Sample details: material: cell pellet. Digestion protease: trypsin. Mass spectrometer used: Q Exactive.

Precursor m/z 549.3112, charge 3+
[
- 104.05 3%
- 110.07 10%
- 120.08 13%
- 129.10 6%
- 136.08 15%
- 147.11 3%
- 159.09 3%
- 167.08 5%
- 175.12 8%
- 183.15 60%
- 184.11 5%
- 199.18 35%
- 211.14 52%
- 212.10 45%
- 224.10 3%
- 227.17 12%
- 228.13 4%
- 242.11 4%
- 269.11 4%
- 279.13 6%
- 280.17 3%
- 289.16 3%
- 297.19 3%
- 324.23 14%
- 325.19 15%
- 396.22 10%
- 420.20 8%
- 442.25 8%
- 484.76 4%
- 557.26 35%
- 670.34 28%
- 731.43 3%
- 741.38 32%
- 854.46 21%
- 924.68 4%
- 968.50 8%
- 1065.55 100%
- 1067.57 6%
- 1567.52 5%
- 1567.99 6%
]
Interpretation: GSPLIIPNLAIHMNR
Match confidence: 99%
Modified residues: none; Monoisotopic mass: 1644.9134 Da; Bonds covered: 10 of 14; Protein: M18 family aminopeptidase (HMPREF9195_01583, A0AA87NQY1); Location: 149-163; Observed mass: 1644.912 Da; Residues the ladder does not order: G1-P3
Fragment annotation: 1065.55 [y(9)] | 183.15 [internal PL-CO] | 211.14 [internal PL] | 212.10 [internal PN] | 557.26 [y(4)] | 199.18 [internal LI-CO] | 741.38 [y(6)] | 670.34 [y(5)] | 854.46 [y(7)] | 325.19 [internal IPN] | 324.23 [internal PLI] | 227.17 [internal LI] | 110.07 [imm(H)] | 396.22 [internal PNLA] | 420.20 [y(3)] | 968.50 [y(8)] | 175.12 [y(1)] | 279.13 [y(4)++] | 184.11 [internal PN-CO] | 484.76 [y(8)++] | 242.11 [b(3)] | 228.13 [internal NL] | 269.11 [internal HM] | 289.16 [y(2)] | 104.05 [imm(M)] | 224.10 [b(3)-H2O]